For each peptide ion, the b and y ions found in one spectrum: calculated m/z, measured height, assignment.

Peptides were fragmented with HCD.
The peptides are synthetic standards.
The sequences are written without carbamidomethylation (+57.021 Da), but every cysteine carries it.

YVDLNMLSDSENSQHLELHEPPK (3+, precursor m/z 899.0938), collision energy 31
147.113(5) <y1>
244.166(24) <y2>
263.139(22) <b2>
341.218(100) <y3>
378.166(48) <b3>
470.261(9) <y4>
720.404(7) <y6>
822.902(8) <y14²⁺>
849.446(7) <y7>
880.416(9) <y15²⁺>
923.917(21) <b16²⁺>
923.932(21) <y16²⁺>
962.531(7) <y8>
980.474(14) <y17²⁺>
1045.994(15) <y18²⁺>
1099.589(7) <y9>
1103.016(15) <y19²⁺>
1217.071(7) <y21²⁺>

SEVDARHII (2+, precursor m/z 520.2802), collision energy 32
132.102(6) <y1>
217.082(100) <b2>
245.186(11) <y2>
305.195(9) <y5²⁺>
316.150(6) <b3>
362.709(4) <y6²⁺>
382.245(6) <y3>
398.191(40) <b7²⁺>
412.243(28) <y7²⁺>
431.177(3) <b4>
454.733(17) <b8²⁺>
476.764(8) <y8²⁺>
538.346(10) <y4>
609.383(67) <y5>
658.315(25) <b6>
724.410(100) <y6>
795.374(96) <b7>
823.478(86) <y7>
908.458(8) <b8>
952.521(4) <y8>

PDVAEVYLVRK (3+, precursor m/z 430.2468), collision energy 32
147.113(41) <y1>
213.087(42) <b2>
303.214(11) <y2>
312.155(37) <b3>
339.719(14) <y5²⁺>
383.193(30) <b4>
402.282(39) <y3>
512.235(51) <b5>
515.366(100) <y4>
611.304(18) <b6>
678.430(83) <y5>
777.498(10) <y6>
906.541(13) <y7>
977.578(12) <y8>

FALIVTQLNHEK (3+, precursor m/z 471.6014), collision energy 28
147.113(12) <y1>
207.111(1) <y3²⁺>
219.113(100) <b2>
264.132(1) <y4²⁺>
276.155(8) <y2>
320.674(3) <y5²⁺>
332.197(26) <b3>
384.704(6) <y6²⁺>
413.214(14) <y3>
435.227(41) <y7²⁺>
445.281(8) <b4>
484.762(84) <y8²⁺>
527.257(22) <y4>
541.304(62) <y9²⁺>
544.349(3) <b5>
597.846(87) <y10²⁺>
633.364(42) <y11²⁺>
640.341(27) <y5>
768.400(20) <y6>
869.448(64) <y7>
968.516(50) <y8>
1081.600(6) <y9>

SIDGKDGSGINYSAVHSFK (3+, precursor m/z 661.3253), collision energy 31
147.113(16) <y1>
201.123(45) <b2>
294.181(8) <y2>
309.174(2) <y5²⁺>
316.150(9) <b3>
373.172(2) <b4>
381.213(31) <y3>
388.208(6) <y7²⁺>
465.730(2) <b10²⁺>
469.740(9) <y8²⁺>
501.267(3) <b5>
518.272(53) <y4>
522.751(3) <b11²⁺>
526.762(11) <y9²⁺>
604.283(6) <b12²⁺>
616.294(7) <b6>
617.341(24) <y5>
673.315(6) <b7>
688.378(37) <y6>
741.355(7) <y14²⁺>
760.347(5) <b8>
775.410(100) <y7>
805.402(7) <y15²⁺>
817.369(47) <b9>
833.913(18) <y16²⁺>
891.426(54) <y17²⁺>
930.453(22) <b10>
938.473(39) <y8>
1044.496(23) <b11>
1052.516(41) <y9>
1222.621(6) <y11>
1366.675(3) <y13>
1481.702(2) <y14>

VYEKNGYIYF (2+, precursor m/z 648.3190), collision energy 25
166.086(38) <y1>
263.139(15) <b2>
329.150(83) <y2>
392.182(4) <b3>
427.706(4) <b7²⁺>
442.234(2) <y3>
484.248(3) <b8²⁺>
565.779(5) <b9²⁺>
598.785(2) <y9²⁺>
634.320(4) <b5>
691.341(2) <b6>
854.404(37) <b7>
904.456(11) <y7>
967.488(100) <b8>
1033.499(28) <y8>
1130.552(20) <b9>
1196.562(6) <y9>